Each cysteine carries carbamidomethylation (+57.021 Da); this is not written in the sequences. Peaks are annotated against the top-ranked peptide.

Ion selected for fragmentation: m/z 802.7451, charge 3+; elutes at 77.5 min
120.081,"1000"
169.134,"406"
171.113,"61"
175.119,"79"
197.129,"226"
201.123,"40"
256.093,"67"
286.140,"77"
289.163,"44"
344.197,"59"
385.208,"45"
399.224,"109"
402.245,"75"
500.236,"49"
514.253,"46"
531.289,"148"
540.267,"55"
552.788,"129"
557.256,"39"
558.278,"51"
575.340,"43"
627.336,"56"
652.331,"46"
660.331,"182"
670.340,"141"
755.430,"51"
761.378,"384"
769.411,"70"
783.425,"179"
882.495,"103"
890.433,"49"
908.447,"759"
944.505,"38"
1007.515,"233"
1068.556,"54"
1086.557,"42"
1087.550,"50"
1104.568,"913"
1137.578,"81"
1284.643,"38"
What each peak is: 120.08 -> imm. F | 1104.57 -> y9 | 908.45 -> y7 | 169.13 -> int PV-CO | 761.38 -> y6 | 1007.52 -> y8 | 197.13 -> int PV | 660.33 -> y5 | 783.43 -> b8 | 531.29 -> y4 | 552.79 -> y9++ | 399.22 -> b4 | 882.50 -> b9 | 1137.58 -> b12-H2O | 175.12 -> y1 | 286.14 -> int GLD | 402.25 -> y3 | 171.11 -> b2 | 344.20 -> int FPV | 627.34 -> b6 | 1068.56 -> b11 | 755.43 -> a8 | 1087.55 -> y9-NH3 | 385.21 -> int IDGV | 289.16 -> y2 | 1086.56 -> y9-H2O | 1284.64 -> b13-H2O
Candidate peptides:
1. IGLDIDGVVADSFPVFTEELNR [99%]
Calculated monoisotopic mass: 2405.2115 Da; Precursor error: +0.8 ppm; Cleavages seen: 15 of 21; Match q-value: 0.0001; Organism: Dehalobacter restrictus; Measured neutral mass: 2405.213 Da; Order taken from the database: I1-G2, L3-D4, I5-D6, G7-V8, A10-D11, S12-F13

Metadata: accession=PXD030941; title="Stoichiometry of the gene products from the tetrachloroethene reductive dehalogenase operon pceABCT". Species sampled: Dehalobacter restrictus. Protease used: trypsin. The mass spectrometer used was Orbitrap Exploris 480, with HCD as the fragmentation method.